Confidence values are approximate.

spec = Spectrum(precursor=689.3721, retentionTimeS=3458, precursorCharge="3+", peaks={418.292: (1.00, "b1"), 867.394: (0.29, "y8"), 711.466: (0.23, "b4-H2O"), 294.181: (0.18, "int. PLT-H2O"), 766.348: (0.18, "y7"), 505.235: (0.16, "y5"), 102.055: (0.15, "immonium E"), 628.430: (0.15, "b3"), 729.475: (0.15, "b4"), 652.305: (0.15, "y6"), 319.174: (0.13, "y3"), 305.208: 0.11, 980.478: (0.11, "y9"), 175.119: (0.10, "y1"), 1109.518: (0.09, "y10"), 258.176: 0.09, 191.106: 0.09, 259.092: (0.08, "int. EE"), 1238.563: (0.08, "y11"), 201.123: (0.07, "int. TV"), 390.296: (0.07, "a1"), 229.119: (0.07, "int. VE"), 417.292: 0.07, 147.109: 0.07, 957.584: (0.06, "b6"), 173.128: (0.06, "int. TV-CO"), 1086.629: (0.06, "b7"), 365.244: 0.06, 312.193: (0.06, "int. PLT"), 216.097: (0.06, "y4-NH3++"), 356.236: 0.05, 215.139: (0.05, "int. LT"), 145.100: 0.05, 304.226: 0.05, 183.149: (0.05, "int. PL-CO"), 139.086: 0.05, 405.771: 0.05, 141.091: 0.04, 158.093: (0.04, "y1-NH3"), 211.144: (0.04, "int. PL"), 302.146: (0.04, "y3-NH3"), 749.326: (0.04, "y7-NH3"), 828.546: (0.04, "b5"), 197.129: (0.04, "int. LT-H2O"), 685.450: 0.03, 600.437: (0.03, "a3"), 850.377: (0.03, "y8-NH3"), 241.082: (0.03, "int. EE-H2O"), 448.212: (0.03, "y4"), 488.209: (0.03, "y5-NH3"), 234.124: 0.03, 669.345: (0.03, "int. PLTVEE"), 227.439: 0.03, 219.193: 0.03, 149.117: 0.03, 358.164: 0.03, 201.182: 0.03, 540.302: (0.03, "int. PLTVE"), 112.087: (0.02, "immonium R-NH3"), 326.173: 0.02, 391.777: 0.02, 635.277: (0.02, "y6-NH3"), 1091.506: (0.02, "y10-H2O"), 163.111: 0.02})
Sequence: [+304.2054]-LPLTVEEITNFGEGSR [high]
Molecular formula: C84[13C]7H148N23[15N]O30
Matched intensity: 81%
Cleavages seen: 13 of 15
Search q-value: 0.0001

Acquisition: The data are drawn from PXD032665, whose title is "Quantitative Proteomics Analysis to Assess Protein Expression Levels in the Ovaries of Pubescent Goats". Species sampled: Capra hircus. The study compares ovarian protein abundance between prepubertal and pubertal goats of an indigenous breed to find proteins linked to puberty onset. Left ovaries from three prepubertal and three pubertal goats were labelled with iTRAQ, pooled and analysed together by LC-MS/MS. Recorded for this sample: strain: Anhui white goat; material: ovary; itraq mix: prepubertal and pubertal ovaries. The protease here was trypsin. Acquired on Q Exactive HF.